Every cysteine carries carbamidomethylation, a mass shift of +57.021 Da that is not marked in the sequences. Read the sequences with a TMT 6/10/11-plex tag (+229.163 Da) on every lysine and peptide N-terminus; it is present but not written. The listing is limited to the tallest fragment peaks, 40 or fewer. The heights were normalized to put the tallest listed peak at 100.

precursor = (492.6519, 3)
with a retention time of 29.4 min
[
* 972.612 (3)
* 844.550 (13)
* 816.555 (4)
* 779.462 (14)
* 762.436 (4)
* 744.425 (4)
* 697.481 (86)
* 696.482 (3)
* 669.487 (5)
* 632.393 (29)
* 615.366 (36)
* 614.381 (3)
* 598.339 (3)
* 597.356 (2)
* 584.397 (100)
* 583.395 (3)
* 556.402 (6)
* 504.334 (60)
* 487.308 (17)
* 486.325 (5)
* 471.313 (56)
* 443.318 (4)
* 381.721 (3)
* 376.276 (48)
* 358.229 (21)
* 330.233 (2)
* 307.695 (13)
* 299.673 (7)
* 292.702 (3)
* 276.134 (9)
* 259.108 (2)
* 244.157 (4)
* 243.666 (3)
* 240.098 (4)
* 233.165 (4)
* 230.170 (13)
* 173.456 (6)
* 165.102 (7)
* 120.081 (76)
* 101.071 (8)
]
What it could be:
#1 QLLLFQQK - 99%
Elemental formula: C64[13C]8H120N14[15N]2O16 | Monoisotopic mass: 1474.9277 Da | Precursor mass error: +4.2 ppm | Backbone bonds with an ion: 7 of 7 | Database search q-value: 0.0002 | Protein match: Dynein regulatory complex subunit 2 (CCDC65, Q8IXS2) | Organism: Homo sapiens | Measured neutral mass: 1474.934 Da | Order not shown by the fragments: none
Peak labels:
584.397	b3
697.481	b4
120.081	F immonium
504.334	y2
471.313	b2
376.276	y1
615.366	y3-NH3
632.393	y3
358.229	b1
487.308	y2-NH3
779.462	y4
844.550	b5
230.170	whole tag
276.134	FQ internal
101.071	Q immonium
556.402	a3
486.325	y2-H2O
669.487	a4
244.157	y2-NH3 2+
762.436	y4-NH3
443.318	a2
816.555	a5
614.381	y3-H2O
381.721	y4-NH3 2+
972.612	b6
330.233	a1

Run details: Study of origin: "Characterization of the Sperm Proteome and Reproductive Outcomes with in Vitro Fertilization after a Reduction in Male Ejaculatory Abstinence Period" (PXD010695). The analysed material came from Homo sapiens. Sample conditions: material: sperm from semen; clinical group: normal. For digestion, trypsin was used. Fragmentation was carried out by HCD, with Orbitrap Fusion as the instrument.